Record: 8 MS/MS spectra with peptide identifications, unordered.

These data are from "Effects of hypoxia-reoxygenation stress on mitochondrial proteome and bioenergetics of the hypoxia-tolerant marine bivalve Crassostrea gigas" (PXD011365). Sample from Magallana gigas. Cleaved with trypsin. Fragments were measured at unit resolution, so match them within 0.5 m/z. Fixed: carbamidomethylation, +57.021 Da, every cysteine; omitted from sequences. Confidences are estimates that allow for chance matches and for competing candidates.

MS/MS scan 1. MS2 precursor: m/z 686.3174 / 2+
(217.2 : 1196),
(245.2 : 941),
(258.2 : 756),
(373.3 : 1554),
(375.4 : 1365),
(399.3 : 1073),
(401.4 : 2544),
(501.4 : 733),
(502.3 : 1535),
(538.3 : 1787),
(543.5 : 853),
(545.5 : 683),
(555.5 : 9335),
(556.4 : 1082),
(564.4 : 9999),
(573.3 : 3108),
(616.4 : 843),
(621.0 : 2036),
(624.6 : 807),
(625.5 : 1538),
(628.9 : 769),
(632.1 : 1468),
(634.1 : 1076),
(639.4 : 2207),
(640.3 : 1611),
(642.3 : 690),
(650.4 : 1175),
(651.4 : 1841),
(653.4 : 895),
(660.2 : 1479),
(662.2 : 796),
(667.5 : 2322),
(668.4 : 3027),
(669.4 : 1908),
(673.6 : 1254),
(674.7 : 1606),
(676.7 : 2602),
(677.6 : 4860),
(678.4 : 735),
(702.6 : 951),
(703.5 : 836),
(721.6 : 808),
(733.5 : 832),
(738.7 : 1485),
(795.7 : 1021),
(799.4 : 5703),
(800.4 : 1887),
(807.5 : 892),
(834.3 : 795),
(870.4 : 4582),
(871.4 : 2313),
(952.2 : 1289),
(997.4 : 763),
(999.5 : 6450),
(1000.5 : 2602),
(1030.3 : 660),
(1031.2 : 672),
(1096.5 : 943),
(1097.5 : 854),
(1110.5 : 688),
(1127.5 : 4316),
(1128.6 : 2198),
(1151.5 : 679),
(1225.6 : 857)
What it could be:
1. MIQEACTYVEK 0.99
Elemental formula: C58H94N14O20S2; Error: -0.6 ppm
Marked peaks:
* 217.2 = a2
* 245.2 = b2
* 258.2 = y2-18
* 373.3 = b3
* 375.4 = y3
* 502.3 = b4
* 538.3 = y4
* 564.4 = y9(2+)
* 573.3 = b5
* 621.0 = y10(2+)
* 639.4 = y5
* 677.6 = precursor-18(2+)
* 799.4 = y6
* 800.4 = y6 isotope
* 834.3 = b7
* 870.4 = y7
* 871.4 = y7 isotope
* 997.4 = b8
* 999.5 = y8
* 1000.5 = y8 isotope
* 1096.5 = b9
* 1110.5 = y9-17
* 1127.5 = y9
* 1128.6 = y9 isotope
* 1225.6 = b10

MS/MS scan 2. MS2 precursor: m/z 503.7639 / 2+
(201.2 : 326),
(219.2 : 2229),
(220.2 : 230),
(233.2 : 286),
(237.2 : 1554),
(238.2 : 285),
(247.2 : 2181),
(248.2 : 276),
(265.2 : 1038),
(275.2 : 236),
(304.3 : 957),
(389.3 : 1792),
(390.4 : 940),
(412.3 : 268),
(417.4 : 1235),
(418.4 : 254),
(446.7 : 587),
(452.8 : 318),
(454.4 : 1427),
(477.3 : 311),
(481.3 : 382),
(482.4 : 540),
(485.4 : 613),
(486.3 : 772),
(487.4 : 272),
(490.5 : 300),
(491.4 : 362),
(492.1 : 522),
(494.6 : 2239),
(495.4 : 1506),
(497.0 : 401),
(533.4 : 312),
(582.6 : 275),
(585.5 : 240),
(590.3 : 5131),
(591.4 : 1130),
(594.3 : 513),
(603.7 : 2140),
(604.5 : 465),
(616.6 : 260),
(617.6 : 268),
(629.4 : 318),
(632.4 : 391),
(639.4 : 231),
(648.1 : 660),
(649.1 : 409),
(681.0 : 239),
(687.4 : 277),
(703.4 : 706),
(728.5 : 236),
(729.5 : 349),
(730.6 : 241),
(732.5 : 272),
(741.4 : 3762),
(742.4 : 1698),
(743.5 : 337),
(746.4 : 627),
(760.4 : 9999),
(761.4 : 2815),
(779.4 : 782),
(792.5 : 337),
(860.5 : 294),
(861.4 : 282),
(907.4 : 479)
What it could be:
1. VFGIGEEQK 0.99
Elemental formula: C45H71N11O15; Error: +0.1 ppm
Marked peaks:
* 219.2 = a2
* 247.2 = b2
* 275.2 = y2
* 304.3 = b3
* 389.3 = a4
* 417.4 = b4
* 418.4 = b4 isotope
* 454.4 = y8(2+)
* 494.6 = precursor-18(2+)
* 533.4 = y4
* 590.3 = y5
* 591.4 = y5 isotope
* 703.4 = y6
* 732.5 = b7
* 760.4 = y7
* 761.4 = y7 isotope
* 860.5 = b8
* 907.4 = y8

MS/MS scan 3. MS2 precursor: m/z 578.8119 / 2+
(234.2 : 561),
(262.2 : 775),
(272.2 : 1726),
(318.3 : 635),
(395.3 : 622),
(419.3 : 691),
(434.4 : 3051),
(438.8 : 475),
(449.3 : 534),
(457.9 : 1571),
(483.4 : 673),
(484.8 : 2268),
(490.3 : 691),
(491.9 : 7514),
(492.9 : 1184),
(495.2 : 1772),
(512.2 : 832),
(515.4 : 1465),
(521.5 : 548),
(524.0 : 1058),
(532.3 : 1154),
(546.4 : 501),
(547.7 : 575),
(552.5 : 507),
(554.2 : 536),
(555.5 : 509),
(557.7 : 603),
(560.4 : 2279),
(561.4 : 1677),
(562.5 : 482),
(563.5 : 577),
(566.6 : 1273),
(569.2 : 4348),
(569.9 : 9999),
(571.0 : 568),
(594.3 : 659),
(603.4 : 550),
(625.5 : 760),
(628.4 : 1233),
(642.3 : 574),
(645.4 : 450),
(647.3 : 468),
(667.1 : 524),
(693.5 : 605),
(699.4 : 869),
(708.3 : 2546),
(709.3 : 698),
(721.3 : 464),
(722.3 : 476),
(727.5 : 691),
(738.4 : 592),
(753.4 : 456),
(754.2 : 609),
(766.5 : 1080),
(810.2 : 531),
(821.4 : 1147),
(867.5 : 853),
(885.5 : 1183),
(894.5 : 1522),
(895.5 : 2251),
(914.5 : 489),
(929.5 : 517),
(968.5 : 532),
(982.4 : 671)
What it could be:
1. QVAMVIGADPR 0.99
Elemental formula: C49H85N15O15S; Error: +1.9 ppm
Marked peaks:
* 272.2 = y2
* 515.4 = y5
* 569.9 = precursor-18(2+)
* 628.4 = y6
* 642.3 = b6
* 699.4 = b7
* 727.5 = y7
* 753.4 = b8-17
* 867.5 = b9-18
* 885.5 = b9
* 929.5 = y9

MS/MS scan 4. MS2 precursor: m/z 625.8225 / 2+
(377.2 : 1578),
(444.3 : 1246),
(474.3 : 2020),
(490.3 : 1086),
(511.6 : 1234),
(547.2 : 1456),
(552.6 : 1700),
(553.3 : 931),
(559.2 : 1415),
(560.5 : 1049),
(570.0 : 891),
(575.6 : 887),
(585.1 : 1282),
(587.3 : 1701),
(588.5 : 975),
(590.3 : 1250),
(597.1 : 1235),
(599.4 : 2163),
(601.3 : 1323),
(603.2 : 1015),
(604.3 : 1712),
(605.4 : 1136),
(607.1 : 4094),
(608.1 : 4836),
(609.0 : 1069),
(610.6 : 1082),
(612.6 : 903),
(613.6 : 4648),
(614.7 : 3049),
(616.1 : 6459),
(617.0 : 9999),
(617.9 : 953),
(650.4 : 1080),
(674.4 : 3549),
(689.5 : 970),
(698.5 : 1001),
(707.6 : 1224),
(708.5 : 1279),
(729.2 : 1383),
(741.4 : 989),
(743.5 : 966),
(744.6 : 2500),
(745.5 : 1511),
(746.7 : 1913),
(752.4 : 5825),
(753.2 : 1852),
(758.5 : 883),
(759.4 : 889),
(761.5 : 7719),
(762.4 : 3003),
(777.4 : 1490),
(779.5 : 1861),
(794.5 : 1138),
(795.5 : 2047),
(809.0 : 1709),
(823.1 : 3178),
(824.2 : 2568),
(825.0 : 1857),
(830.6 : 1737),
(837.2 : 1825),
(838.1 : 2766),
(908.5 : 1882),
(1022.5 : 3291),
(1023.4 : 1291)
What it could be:
1. IDGGFSSINNVK 0.99
Elemental formula: C54H87N15O19; Error: +0.1 ppm; Taxon: Magallana gigas
Marked peaks:
* 474.3 = y4
* 490.3 = b5
* 559.2 = b6-18
* 587.3 = y5
* 617.0 = precursor-18(2+)
* 674.4 = y6
* 761.5 = y7
* 762.4 = y7 isotope
* 777.4 = b8
* 908.5 = y8
* 1022.5 = y10
* 1023.4 = y10 isotope

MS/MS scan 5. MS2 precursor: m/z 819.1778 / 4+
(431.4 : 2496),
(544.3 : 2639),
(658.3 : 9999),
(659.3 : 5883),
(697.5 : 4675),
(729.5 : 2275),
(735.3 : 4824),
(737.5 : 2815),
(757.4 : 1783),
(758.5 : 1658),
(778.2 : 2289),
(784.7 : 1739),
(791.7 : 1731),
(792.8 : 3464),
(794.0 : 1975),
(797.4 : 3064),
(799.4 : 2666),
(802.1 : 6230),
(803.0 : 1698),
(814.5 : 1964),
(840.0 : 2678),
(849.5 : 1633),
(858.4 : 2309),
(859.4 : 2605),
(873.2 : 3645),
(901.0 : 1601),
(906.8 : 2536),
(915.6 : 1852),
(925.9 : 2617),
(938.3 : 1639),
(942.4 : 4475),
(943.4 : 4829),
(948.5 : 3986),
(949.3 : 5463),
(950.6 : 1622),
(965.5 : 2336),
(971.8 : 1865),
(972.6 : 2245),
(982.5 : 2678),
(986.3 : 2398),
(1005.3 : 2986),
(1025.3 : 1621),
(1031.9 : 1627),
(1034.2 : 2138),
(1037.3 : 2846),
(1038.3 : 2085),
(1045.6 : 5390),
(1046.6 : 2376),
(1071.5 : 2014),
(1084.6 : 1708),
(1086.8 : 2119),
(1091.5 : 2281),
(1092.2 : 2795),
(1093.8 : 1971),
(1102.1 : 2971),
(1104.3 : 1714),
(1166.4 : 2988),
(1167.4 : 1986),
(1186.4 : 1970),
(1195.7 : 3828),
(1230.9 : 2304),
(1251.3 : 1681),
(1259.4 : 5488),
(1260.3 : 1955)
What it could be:
1. ILDSNKNGEINFQELINFIEGAGVNLQQR 0.99
Elemental formula: C143H229N41O47; Error: +1.0 ppm; Taxon: Magallana gigas
Marked peaks:
* 431.4 = y3
* 544.3 = y4
* 658.3 = y5
* 737.5 = b13(2+)
* 757.4 = y6
* 792.8 = b14-18(2+)
* 802.1 = b14(2+)
* 814.5 = y7
* 858.4 = b15(2+)
* 901.0 = y16(2+)
* 942.4 = y9
* 949.3 = y25(3+)
* 965.5 = y17(2+)
* 1045.6 = b18(2+)
* 1071.5 = y10
* 1084.6 = b10
* 1102.1 = b19(2+)
* 1230.9 = b22(2+)
* 1259.4 = b23(2+)

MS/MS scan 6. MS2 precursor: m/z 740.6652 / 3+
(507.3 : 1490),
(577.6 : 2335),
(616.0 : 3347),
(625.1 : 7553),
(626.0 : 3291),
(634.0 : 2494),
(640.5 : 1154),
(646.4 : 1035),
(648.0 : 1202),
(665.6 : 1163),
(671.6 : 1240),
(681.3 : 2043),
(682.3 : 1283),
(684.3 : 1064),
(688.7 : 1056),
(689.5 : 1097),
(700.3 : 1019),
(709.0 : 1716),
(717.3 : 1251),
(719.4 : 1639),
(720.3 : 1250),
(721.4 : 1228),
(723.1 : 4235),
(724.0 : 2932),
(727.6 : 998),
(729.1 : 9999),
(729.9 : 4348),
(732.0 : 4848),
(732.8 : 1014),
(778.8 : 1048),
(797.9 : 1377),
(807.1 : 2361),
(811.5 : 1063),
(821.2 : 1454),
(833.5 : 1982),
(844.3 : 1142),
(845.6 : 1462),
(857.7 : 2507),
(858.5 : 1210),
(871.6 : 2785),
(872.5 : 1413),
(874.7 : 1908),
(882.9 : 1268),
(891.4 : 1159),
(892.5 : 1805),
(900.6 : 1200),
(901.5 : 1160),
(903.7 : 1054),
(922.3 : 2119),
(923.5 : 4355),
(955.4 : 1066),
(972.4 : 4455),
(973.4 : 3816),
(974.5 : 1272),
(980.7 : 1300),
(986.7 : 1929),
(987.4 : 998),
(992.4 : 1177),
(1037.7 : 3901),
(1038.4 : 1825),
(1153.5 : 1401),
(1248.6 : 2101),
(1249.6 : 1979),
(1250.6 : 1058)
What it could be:
1. QCATGYYQPTQWQTSCIK 0.90
Elemental formula: C96H142N26O31S2; Error: -1.7 ppm; Taxon: Magallana gigas
Marked peaks:
* 507.3 = y4
* 625.1 = y10(2+)
* 681.3 = b6
* 719.4 = y6-17
* 807.1 = b13(2+)
* 844.3 = b7
* 857.7 = b14(2+)
* 922.3 = y7
* 955.4 = b8-17
* 972.4 = b8
* 1037.7 = b17(2+)
* 1248.6 = y10
* 1249.6 = y10 isotope

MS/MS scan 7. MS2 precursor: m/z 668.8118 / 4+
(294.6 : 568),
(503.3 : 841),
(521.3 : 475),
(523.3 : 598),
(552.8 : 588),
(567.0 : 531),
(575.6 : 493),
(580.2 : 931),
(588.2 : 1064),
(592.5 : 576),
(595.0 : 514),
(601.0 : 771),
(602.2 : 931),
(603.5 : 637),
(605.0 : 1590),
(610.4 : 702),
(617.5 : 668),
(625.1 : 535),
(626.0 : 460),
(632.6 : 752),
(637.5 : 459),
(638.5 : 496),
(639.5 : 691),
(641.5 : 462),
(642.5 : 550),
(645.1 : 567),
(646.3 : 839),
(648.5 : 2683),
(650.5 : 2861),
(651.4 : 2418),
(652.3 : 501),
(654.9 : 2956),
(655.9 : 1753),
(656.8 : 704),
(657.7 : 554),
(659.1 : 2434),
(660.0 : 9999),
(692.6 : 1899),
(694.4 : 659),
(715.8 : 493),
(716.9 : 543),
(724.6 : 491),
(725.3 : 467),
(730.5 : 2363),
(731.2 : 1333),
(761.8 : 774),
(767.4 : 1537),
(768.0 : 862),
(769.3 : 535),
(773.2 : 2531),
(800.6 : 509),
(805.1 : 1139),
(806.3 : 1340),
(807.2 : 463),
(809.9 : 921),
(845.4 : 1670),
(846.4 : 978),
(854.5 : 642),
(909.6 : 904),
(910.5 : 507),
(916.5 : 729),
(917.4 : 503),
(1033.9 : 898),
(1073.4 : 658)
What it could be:
1. QQVQNLSNM[+15.9949]SHNASAVEDDPEKSK 0.90
Elemental formula: C107H174N34O44S; Error: +1.4 ppm
Marked peaks:
* 580.2 = b5-18
* 588.2 = y5
* 638.5 = y12(2+)
* 654.9 = y18(3+)
* 692.6 = y19(3+)
* 694.4 = b6-17
* 730.5 = y20(3+)
* 773.2 = y21(3+)
* 805.1 = b15-18(2+)
* 806.3 = y22(3+)
* 1033.9 = b19-18(2+)

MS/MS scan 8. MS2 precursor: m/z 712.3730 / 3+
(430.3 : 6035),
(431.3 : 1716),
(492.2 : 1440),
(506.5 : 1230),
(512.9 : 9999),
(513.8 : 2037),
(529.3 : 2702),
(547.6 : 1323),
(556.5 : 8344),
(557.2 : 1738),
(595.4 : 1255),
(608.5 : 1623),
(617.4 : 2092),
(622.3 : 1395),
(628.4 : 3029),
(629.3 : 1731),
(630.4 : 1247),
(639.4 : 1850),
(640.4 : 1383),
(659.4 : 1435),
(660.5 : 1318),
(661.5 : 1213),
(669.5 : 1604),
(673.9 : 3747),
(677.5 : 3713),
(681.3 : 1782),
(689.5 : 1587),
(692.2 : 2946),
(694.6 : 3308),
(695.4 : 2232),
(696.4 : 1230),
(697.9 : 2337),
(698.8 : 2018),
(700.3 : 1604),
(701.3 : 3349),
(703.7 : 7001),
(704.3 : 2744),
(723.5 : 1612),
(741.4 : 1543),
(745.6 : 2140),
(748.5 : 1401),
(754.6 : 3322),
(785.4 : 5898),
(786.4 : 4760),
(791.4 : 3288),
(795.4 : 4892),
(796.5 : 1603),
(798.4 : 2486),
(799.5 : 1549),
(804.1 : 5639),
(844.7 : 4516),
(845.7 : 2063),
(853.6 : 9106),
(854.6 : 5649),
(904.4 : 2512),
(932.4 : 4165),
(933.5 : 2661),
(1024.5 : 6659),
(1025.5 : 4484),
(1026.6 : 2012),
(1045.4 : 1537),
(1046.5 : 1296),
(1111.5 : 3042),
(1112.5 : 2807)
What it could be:
1. AAHNIGIAM[+15.9949]DTPEGLVVPSVK 0.90
Elemental formula: C93H155N25O30S; Error: -5.6 ppm
Marked peaks:
* 430.3 = y4
* 431.3 = y4 isotope
* 512.9 = y10(2+)
* 529.3 = y5
* 556.5 = b11(2+)
* 628.4 = y6
* 669.5 = b13(2+)
* 694.6 = y13(2+)
* 697.9 = b14(2+)
* 741.4 = y7
* 748.5 = b8
* 754.6 = b15(2+)
* 798.4 = y8
* 799.5 = y8 isotope
* 804.1 = b16(2+)
* 853.6 = b17(2+)
* 1024.5 = y10
* 1025.5 = y10 isotope
* 1111.5 = b11